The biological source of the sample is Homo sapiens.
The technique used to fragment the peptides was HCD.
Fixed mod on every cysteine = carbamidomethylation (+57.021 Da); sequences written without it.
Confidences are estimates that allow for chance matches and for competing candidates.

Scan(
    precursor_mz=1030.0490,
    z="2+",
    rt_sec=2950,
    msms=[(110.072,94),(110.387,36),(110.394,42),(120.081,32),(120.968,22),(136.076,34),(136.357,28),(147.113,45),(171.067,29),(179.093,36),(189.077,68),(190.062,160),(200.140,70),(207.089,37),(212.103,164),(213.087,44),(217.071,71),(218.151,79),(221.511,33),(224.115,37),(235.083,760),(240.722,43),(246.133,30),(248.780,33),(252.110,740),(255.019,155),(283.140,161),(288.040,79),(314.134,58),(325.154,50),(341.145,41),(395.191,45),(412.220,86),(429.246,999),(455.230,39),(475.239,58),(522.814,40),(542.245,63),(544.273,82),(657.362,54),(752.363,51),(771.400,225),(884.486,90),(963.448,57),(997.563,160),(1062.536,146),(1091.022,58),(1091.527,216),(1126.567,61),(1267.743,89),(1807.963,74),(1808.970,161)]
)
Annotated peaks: y1 +K at 147.113 | y2 +A at 218.151 | y4 +PN at 429.246 | y5 +D at 544.273 | y6 +I at 657.362 | y7 +N at 771.400 | y8 +I at 884.486 | y9 +L at 997.563 | y17 at 1807.963 | b2 +NH at 252.110 | b9 at 963.448 | b10 +V at 1062.536 | y2-18 at 200.140 | y4-17 at 412.220 | b2-17 at 235.083 | a2 at 224.115 | int PN at 212.103 | int PD at 213.087 | int PNA at 283.140 | int PDT at 314.134 | int PDTVE at 542.245 | imm H at 110.072 | y17 M+1 at 1808.970
Suggested sequence: NHPDTVEGLVLINIDPNAK, 99%
Modified residues: none; Elemental formula: C90H147N25O30; Error: +4.3 ppm; Explained intensity: 72%; From protein: Protein NDRG2 (NDRG2, Q9UN36); Protein's organism: Homo sapiens; Neutral mass: 2058.083 Da